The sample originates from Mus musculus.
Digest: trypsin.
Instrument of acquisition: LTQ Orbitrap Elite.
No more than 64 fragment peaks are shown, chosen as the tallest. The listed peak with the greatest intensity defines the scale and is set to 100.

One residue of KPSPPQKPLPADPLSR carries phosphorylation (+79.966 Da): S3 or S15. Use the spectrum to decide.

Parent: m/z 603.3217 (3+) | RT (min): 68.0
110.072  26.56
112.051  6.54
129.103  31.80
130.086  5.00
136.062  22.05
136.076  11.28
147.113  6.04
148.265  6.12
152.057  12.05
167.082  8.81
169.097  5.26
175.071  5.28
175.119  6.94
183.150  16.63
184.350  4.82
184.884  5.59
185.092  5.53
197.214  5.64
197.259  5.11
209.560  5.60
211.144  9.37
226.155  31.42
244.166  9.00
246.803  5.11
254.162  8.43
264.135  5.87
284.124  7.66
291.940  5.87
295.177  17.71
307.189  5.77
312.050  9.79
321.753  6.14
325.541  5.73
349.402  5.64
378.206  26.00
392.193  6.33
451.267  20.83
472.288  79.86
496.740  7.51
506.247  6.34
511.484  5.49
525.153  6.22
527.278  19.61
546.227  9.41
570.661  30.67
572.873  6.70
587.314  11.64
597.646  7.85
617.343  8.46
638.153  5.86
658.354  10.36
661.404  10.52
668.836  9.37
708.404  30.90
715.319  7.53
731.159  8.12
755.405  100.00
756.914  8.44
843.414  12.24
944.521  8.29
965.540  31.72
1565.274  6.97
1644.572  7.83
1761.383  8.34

The site of modification is S3; the peptide is KPS(+79.97)PPQKPLPADPLSR. When tested against y4 at 472.288, y7 at 755.405 and y9 at 965.540, the placement at S3 holds and the placement at S15 does not.

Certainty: 0.99
Peaks accounted for: 169.097 is int. PA, 175.119 is y1, 183.150 is int. PL-CO, 211.144 is int. PL, 226.155 is b2, 284.124 is int. PAD, 295.177 is b3-H3PO4, 378.206 is y7^2, 451.267 is int. PPQK, 472.288 is y4, 527.278 is b9^2, 570.661 is precursor-H3PO4^3, 587.314 is y5, 597.646 is precursor-NH3^3, 617.343 is b6-H3PO4, 658.354 is y6, 661.404 is int. PPQKPL, 668.836 is b12^2, 708.404 is y13^2, 715.319 is b6, 755.405 is y7, 843.414 is b7, 965.540 is y9